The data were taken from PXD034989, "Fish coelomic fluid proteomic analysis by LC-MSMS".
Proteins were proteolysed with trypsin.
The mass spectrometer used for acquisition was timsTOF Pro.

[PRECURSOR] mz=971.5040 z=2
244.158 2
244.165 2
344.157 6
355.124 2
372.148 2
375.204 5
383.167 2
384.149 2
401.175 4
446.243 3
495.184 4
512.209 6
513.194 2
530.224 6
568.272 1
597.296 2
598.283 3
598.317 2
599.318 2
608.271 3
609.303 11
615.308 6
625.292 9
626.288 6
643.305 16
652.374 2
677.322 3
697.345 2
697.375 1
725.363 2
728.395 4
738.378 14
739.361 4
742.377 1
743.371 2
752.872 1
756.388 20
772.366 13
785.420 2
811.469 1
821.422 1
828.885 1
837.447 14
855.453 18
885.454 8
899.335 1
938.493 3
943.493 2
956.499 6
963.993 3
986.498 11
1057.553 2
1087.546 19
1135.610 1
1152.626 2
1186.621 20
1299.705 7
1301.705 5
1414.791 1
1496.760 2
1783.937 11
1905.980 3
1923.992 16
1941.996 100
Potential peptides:
#1 GTGQGELLVTTLYYAMPK [99%]
Cleavages seen: 14 of 17
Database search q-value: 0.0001
From protein: Complement C3 (LOC115208541, A0A674BNZ7)
Explained peaks: {"244.165": "y2", "375.204": "y3", "446.243": "y4", "609.303": "y5", "772.366": "y6", "885.454": "y7", "986.498": "y8", "1087.546": "y9", "1186.621": "y10", "1299.705": "y11", "1783.937": "y16", "344.157": "b4", "401.175": "b5", "530.224": "b6", "643.305": "b7", "756.388": "b8", "855.453": "b9", "956.499": "b10", "1057.553": "b11", "1496.760": "b14", "383.167": "b5-H2O", "384.149": "b5-NH3", "512.209": "b6-H2O", "513.194": "b6-NH3", "625.292": "b7-H2O", "626.288": "b7-NH3", "738.378": "b8-H2O", "739.361": "b8-NH3", "837.447": "b9-H2O", "938.493": "b10-H2O", "1152.626": "b12-H2O", "615.308": "a7", "728.395": "a8", "1941.996": "parent", "372.148": "internal GQGE"}